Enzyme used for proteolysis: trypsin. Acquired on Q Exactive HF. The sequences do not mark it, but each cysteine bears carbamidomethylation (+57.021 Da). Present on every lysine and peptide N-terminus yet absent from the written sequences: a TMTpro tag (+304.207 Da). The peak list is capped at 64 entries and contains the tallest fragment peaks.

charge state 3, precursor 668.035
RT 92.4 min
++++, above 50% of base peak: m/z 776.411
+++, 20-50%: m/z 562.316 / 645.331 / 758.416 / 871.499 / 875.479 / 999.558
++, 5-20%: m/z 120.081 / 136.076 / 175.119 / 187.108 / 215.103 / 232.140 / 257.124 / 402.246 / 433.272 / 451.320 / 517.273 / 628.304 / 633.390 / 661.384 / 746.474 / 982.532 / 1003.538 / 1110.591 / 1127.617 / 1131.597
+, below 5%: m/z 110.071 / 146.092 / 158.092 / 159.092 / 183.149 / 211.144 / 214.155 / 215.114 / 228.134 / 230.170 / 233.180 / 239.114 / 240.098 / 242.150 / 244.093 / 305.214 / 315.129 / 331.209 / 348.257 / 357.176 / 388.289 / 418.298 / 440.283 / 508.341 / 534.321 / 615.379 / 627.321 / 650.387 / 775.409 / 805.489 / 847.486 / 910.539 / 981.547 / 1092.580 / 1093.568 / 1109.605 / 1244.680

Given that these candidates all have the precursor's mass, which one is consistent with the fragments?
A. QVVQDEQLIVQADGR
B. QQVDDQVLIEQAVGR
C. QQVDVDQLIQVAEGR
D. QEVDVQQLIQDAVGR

The answer is D, QEVDVQQLIQDAVGR. Totals of matched b and y ions: 10 for A, 5 for B, 3 for C and 18 for D.

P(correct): 99%
Fragment annotation: [(158.092, "y1-NH3"), (175.119, "y1"), (187.108, "int. VD-CO"), (214.155, "int. QL-CO"), (215.103, "int. VD"), (215.114, "y2-NH3"), (228.134, "int. VQ"), (232.140, "y2"), (242.150, "int. QL"), (244.093, "int. QD"), (257.124, "int. QQ"), (305.214, "tag ion"), (315.129, "int. QDA"), (331.209, "y3"), (357.176, "int. IQD"), (402.246, "y4"), (433.272, "b1"), (517.273, "y5"), (534.321, "a2"), (562.316, "b2"), (627.321, "y6-H2O"), (628.304, "y6-NH3"), (633.390, "a3"), (645.331, "y6"), (661.384, "b3"), (758.416, "y7"), (776.411, "b4"), (847.486, "a5"), (871.499, "y8"), (875.479, "b5"), (981.547, "y9-H2O"), (982.532, "y9-NH3"), (999.558, "y9"), (1003.538, "b6"), (1109.605, "y10-H2O"), (1110.591, "y10-NH3"), (1127.617, "y10"), (1131.597, "b7"), (1244.680, "b8")]